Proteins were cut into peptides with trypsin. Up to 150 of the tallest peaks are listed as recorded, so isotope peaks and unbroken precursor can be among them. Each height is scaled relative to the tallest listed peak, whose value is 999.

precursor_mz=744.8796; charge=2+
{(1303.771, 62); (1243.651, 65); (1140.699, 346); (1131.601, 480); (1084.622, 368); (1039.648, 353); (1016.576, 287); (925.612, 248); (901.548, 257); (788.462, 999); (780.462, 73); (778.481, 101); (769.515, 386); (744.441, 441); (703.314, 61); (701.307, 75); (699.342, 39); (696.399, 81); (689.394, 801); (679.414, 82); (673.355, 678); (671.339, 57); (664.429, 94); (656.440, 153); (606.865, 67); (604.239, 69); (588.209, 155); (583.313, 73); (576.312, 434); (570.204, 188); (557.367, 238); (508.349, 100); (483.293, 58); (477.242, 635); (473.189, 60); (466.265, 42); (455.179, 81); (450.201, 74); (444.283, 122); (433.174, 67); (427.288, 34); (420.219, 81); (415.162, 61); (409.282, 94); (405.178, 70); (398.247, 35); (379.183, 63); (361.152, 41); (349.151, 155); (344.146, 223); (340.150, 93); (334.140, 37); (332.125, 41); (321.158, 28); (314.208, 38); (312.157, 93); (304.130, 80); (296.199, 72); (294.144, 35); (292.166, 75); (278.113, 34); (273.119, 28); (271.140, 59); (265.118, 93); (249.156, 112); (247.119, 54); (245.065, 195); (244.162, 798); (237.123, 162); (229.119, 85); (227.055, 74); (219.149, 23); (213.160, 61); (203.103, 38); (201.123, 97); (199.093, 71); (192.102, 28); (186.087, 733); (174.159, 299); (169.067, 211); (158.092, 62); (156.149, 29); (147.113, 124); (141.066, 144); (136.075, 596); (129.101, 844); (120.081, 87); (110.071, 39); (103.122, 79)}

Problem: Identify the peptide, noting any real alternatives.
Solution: EDIDDIVLVGGSTR - 99%

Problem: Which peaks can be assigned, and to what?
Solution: 788.462 y8, 689.394 y7, 477.242 y5, 1131.601 y11, 576.312 y6, 1016.576 y10, 901.548 y9, 344.146 int DID, 570.204 b5-H2O, 340.150 b3-H2O, 420.219 y4, 455.179 b4-H2O, 158.092 y1-NH3, 473.189 b4
Further peaks fit a co-eluting peptide: ANYTNGVLVLTVPK [z=2] - 147.113 y1, 186.087 b2, 349.151 b3, 444.283 y4, 450.201 b4, 557.367 y5, 769.515 y7, 925.612 y9, 1039.648 y10, 1140.699 y11, 1303.771 y12